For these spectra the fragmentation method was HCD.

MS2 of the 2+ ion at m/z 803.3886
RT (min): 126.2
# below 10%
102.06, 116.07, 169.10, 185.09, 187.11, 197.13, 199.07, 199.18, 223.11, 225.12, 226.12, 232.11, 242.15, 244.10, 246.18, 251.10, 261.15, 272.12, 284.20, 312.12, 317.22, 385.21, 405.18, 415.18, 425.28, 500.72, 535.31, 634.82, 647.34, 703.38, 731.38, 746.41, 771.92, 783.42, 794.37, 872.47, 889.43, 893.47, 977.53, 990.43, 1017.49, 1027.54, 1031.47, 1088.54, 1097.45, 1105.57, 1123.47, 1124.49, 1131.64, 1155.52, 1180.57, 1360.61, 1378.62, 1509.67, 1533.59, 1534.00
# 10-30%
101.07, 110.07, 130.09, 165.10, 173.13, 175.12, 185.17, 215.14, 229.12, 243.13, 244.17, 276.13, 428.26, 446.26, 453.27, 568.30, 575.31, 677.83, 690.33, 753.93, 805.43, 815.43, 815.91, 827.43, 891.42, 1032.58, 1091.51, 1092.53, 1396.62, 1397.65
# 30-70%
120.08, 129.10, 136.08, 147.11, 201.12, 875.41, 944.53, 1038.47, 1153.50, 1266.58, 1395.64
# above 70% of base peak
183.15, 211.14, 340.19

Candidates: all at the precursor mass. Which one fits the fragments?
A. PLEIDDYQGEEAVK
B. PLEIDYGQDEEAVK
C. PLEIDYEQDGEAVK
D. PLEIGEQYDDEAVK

Final answer: B, PLEIDYGQDEEAVK. A count of matched b and y ions gives 15 for A, 17 for B, 14 for C and 11 for D.

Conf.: 99%
Ions assigned: 101.07 = Imm-Q, 102.06 = Imm-E, 129.10 = y1-H2O, 130.09 = y1-NH3, 136.08 = Imm-Y, 147.11 = y1, 183.15 = a2, 201.12 = int ID-CO, 211.14 = b2, 215.14 = int LE-CO, 225.12 = int LE-H2O, 229.12 = int ID, 243.13 = int LE, 244.10 = int QD, 246.18 = y2, 317.22 = y3, 340.19 = b3, 425.28 = a4, 428.26 = y4-H2O, 446.26 = y4, 453.27 = b4, 568.30 = b5, 575.31 = y5, 690.33 = y6, 794.37 = precursor-H2O++, 875.41 = y8, 1031.47 = b9, 1038.47 = y9, 1153.50 = y10, 1266.58 = y11, 1360.61 = b12, 1378.62 = y12-NH3, 1395.64 = y12
Likely interfering peptide: FQEAVGQAGAISITSK, 2+, precursor 803.93. Ions: 276.13 = b2, 405.18 = b3, 535.31 = y5, 1032.58 = y11, 1131.64 = y12